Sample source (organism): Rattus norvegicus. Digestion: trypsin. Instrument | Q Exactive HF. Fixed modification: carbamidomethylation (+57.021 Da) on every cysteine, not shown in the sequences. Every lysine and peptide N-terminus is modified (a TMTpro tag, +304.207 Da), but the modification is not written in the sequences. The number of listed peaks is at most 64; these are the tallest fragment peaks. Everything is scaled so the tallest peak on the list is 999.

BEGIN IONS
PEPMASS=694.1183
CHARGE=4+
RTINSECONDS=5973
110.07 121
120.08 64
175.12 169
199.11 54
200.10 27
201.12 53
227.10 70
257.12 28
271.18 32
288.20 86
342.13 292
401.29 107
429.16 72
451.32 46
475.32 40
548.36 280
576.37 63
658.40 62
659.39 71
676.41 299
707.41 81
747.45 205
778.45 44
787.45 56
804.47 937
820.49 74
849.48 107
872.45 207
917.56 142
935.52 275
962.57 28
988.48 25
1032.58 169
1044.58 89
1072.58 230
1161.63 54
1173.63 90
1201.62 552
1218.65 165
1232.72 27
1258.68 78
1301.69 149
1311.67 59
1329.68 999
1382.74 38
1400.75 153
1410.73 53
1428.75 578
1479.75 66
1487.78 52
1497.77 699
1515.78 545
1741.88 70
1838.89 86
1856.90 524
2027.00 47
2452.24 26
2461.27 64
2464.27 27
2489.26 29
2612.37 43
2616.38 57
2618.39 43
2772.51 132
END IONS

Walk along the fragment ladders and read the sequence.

From precursor m/z 694.1183 and charge 4+, the neutral mass comes to 2772.444 Da.

y ions, from the C-terminus, starting at water plus a proton (19.018):
y1 175.12: +156.10 = R
y2 288.20: +113.08 = L/I
y3 401.29: +113.09 = L/I
y4 548.36: +147.07 = F
y5 676.41: +128.05 = Q
y6 747.45: +71.04 = A
y7 804.47: +57.02 = G
y8 917.56: +113.09 = L/I
y9 1032.58: +115.02 = D
y10 1161.63: +129.05 = E
y11 1258.68: +97.05 = P
Going from the last y ion to the whole peptide (MH+): 1514.77 = a gap of unknown composition

b series from the N-terminal end, starting value H+ (1.007):
b2 475.32: +474.31 = possibly A + V, or G + L/I, after taking off the terminal +304.21 (order not shown)
b3 576.37: +101.05 = T
b4 707.41: +131.04 = M
b5 820.49: +113.08 = L/I
b6 935.52: +115.03 = D
b7 1072.58: +137.06 = H
b8 1201.62: +129.04 = E
b9 1329.68: +128.06 = Q
b10 1428.75: +99.07 = V
b11 1515.78: +87.03 = S
b13 1741.88: +226.10 = possibly E + P (order not shown)
b14 1856.90: +115.02 = D
b16 2027.00: +170.10 = possibly A + V, or G + L/I (order not shown)

Combined: <gap 474.31>TMLDHEQVSPEDLGAQFLLR. These steps give only the mass of each gap. L = Leu or Ile.

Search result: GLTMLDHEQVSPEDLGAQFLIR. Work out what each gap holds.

Gap 474.31 -> (tmtpro)-GL (474.313)
Whole peptide: calculated 2772.444 Da, measured 2772.444.

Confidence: 99%
What each peak is:
110.07 → immonium H
120.08 → immonium F
175.12 → y1
199.11 → internal-PE-28
200.10 → internal-AQ
227.10 → internal-PE
257.12 → internal-GAQ
271.18 → y2-17
288.20 → y2
342.13 → internal-PED
401.29 → y3
429.16 → internal-SPED
475.32 → b2
548.36 → y4
576.37 → b3
659.39 → y5-17
676.41 → y5
707.41 → b4
747.45 → y6
787.45 → y7-17
804.47 → y7
820.49 → b5
917.56 → y8
935.52 → b6
1032.58 → y9
1044.58 → a7
1072.58 → b7
1161.63 → y10
1173.63 → a8
1201.62 → b8
1258.68 → y11
1301.69 → a9
1311.67 → b9-18
1329.68 → b9
1400.75 → a10
1410.73 → b10-18
1428.75 → b10
1487.78 → a11
1497.77 → b11-18
1515.78 → b11
1741.88 → b13
1838.89 → b14-18
1856.90 → b14
2027.00 → b16